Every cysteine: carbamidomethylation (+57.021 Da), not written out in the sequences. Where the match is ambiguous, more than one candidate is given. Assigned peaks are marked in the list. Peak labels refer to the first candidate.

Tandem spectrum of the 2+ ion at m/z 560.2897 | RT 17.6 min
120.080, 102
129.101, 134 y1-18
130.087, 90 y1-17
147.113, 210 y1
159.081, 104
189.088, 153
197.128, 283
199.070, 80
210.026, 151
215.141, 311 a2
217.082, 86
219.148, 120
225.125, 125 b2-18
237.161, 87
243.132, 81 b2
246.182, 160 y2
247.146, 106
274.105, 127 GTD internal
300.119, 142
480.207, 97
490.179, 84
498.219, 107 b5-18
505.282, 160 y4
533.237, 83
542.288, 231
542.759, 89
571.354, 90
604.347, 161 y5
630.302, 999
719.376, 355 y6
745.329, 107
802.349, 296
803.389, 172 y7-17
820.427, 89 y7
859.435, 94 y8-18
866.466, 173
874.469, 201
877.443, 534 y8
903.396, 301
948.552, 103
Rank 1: ELGTDVCVVK, probability 99%
Mods: only the fixed ones; Chemical formula: C47H82N12O17S; Theoretical neutral mass: 1118.5642 Da; Share of listed intensity explained: 41%; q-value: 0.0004; Precursor neutral mass: 1118.565 Da; Stretches of unproven order: E1-L2, C7-V8
Another precursor seems to contribute: DTTGDPWDGR/2 at m/z 560.24, with b2 (217.082) | b5 (490.179) | y5 (630.302) | y6 (745.329) | y7 (802.349) | y8 (903.396)

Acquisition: Derived from Bacillus thuringiensis. Digestion of the proteins employed trypsin. Data acquired on TripleTOF 6600.